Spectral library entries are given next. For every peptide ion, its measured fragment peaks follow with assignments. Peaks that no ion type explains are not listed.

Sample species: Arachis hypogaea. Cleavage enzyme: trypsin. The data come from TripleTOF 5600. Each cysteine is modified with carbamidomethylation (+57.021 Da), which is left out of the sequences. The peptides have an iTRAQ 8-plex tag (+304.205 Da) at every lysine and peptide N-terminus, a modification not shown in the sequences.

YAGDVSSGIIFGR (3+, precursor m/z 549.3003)
158.090: 9.88 "y1-NH3"
171.111: 3.41 "int GI"
175.117: 16.64 "y1"
214.081: 11.24 "int SSG-H2O"
215.111: 9.33 "y2-NH3"
232.092: 5.74 "int SSG"
232.138: 9.66 "y2"
244.091: 7.46 "int AGD"
258.142: 7.43 "int SGI"
345.175: 7.54 "int SSGI"
362.184: 18.23 "y3-NH3"
379.210: 32.64 "y3"
440.282: 12.12 "a1"
468.273: 56.84 "b1"
475.272: 5.11 "y4-NH3"
492.294: 53.12 "y4"
539.312: 18.76 "b2"
596.336: 11.90 "b3"
605.375: 12.84 "y5"
662.392: 31.93 "y6"
711.362: 100.00 "b4"
749.427: 25.81 "y7"
810.438: 10.32 "b5"
836.470: 39.92 "y8"
879.456: 4.39 "b6-H2O"
897.458: 3.18 "b6"
1023.504: 3.40 "b8-H2O"
1041.520: 3.77 "b8"
Conf.: 0.99